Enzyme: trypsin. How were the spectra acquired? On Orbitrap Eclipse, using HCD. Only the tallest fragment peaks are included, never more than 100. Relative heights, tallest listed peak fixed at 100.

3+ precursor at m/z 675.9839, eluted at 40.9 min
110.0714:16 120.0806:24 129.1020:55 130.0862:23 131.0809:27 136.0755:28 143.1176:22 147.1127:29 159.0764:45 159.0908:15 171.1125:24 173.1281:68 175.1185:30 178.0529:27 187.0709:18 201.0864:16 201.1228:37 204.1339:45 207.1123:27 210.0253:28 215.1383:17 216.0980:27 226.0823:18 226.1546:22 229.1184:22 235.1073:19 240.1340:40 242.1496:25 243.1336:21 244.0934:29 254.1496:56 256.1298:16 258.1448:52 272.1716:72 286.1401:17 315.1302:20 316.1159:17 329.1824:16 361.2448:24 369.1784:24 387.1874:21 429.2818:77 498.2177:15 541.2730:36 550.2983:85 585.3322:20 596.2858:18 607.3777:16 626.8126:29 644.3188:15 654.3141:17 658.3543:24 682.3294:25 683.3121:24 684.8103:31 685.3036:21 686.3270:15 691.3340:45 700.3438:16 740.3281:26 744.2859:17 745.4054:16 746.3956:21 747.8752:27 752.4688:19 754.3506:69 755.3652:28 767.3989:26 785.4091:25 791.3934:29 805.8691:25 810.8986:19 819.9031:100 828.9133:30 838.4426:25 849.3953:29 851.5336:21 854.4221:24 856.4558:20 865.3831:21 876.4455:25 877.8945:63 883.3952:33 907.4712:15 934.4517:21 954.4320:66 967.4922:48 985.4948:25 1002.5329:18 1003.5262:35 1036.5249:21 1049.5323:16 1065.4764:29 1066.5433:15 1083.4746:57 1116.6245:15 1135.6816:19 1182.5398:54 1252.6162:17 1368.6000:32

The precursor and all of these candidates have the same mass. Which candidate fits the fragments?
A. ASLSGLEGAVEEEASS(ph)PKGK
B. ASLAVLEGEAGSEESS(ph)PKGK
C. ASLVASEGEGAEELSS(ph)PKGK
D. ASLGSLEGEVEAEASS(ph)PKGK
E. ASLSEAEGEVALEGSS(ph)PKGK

D, sequence ASLGSLEGEVEAEASS(ph)PKGK. The b and y ions that match come to 13 for A, 8 for B, 11 for C, 17 for D and 9 for E.

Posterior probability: 95%
Alternatives: ASLGSLEGEVEAEAS(ph)SPKGK	5%
Interpreted peaks under the best match: y1-H2O = 129.1020, y1-NH3 = 130.0862, a2 = 131.0809, y1 = 147.1127, b2 = 159.0764, y2 = 204.1339, internal SLG-H2O = 240.1340, b3-H2O = 254.1496, internal SLG = 258.1448, internal GEV = 286.1401, internal EGE = 316.1159, b4 = 329.1824, internal GSLE = 387.1874, y4 = 429.2818, y6-H3PO4 = 585.3322, y5 = 596.2858, y6 = 683.3121, y13 2+ = 684.8103, y14-H3PO4 2+ = 700.3438, y14-H2O 2+ = 740.3281, y7 = 754.3506, y8-H3PO4 = 785.4091, y15 2+ = 805.8691, y17-H3PO4 2+ = 828.9133, y16 2+ = 849.3953, y9-H3PO4 = 856.4558, y8-H2O = 865.3831, y17 2+ = 877.8945, y8 = 883.3952, y9 = 954.4320, y10-H3PO4 = 985.4948, y10-H2O = 1065.4764, y10 = 1083.4746, y11 = 1182.5398, y13 = 1368.6000